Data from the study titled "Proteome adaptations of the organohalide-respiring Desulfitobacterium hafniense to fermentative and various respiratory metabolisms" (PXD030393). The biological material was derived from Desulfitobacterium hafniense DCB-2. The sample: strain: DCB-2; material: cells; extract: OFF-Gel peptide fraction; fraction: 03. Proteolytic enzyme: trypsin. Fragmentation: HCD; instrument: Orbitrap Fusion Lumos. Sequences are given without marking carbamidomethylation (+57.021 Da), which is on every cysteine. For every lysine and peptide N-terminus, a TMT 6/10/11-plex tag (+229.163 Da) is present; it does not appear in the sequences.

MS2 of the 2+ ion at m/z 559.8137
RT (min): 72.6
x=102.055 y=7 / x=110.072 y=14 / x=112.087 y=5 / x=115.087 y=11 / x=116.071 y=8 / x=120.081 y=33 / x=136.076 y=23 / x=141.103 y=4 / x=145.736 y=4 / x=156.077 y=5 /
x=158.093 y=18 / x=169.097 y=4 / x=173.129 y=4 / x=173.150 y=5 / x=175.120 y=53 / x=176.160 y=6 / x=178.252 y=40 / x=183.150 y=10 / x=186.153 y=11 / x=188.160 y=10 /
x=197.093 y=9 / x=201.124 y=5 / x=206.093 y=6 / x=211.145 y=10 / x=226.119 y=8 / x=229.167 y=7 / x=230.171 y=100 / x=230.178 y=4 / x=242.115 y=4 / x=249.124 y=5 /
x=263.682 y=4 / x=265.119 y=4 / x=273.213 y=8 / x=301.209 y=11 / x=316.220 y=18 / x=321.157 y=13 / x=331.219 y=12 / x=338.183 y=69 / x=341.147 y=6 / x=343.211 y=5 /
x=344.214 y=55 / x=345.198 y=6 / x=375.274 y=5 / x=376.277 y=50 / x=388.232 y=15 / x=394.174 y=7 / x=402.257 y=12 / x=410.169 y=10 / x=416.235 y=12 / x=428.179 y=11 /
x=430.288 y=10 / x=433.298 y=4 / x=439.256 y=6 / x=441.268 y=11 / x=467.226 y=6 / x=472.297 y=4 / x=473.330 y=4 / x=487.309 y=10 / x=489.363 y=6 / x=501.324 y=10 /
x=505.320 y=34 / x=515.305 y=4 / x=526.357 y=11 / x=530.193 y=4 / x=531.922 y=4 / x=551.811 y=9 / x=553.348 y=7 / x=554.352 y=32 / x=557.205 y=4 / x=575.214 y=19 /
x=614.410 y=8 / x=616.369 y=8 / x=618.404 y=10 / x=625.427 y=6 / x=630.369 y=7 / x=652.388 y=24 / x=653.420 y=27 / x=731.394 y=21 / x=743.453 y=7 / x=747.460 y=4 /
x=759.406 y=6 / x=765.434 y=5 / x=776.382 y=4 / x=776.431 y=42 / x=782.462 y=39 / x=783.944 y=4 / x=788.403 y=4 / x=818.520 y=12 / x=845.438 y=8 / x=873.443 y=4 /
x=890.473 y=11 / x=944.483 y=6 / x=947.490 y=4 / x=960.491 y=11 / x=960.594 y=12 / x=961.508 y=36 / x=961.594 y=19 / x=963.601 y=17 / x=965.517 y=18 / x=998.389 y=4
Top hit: TVWDNVR - 0.90
Chemical formula: C47[13C]4H80N13[15N]O14 | Monoisotopic mass: 1117.6083 Da | Intensity explained: 19% | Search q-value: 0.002 | Protein: ABC transporter related (Dhaf_2657, B8FW71) | Organism: Desulfitobacterium hafniense | Residues the ladder does not order: none
Interpreted peaks:
112.087: immonium R-NH3
158.093: y1-NH3
175.120: y1
230.171: whole tag
331.219: b1
388.232: y3
430.288: b2
616.369: b3
731.394: b4
788.403: y6
845.438: b5